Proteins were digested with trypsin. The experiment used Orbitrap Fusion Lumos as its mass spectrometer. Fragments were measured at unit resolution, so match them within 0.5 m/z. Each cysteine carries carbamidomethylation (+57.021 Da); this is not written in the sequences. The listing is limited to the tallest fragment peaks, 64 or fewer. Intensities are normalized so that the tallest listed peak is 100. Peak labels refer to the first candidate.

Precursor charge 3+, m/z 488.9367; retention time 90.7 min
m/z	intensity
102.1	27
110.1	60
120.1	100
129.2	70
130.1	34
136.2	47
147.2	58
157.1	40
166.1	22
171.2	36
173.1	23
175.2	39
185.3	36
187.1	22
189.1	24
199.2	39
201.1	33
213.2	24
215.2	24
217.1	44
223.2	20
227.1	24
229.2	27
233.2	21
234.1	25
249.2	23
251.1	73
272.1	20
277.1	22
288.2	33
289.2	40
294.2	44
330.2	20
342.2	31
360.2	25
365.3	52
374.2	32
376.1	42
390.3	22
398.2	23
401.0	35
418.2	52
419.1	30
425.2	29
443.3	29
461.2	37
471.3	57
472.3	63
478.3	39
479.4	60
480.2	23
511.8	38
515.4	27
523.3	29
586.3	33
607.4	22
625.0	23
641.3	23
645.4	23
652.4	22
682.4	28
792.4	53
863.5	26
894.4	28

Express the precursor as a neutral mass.
By the relation M = (m/z − 1.00728) × 3, M is 1463.788 Da.

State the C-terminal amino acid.
K, lysine.

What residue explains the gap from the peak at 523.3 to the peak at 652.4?
They sit 129.1 apart, and that matches glutamate (E) (residue mass 129.0).

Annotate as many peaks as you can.
| m/z | ion |
|---|---|
| 147.2 | y1 |
| 523.3 | y5 |
| 652.4 | y6 |
| 894.4 | y8 |
| 511.8 | y9^2 |
| 625.0 | y11^2 |
| 217.1 | b2 |
| 330.2 | b3 |
| 443.3 | b4 |
| 129.2 | y1-18 |
| 425.2 | b4-18 |
| 398.2 | b7-18^2 |
| 189.1 | a2 |
| 682.4 | y12^2 or b6-18 |
| 120.1 | imm. F |

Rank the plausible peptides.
{"TDLLKELEGFTAK": "99%"}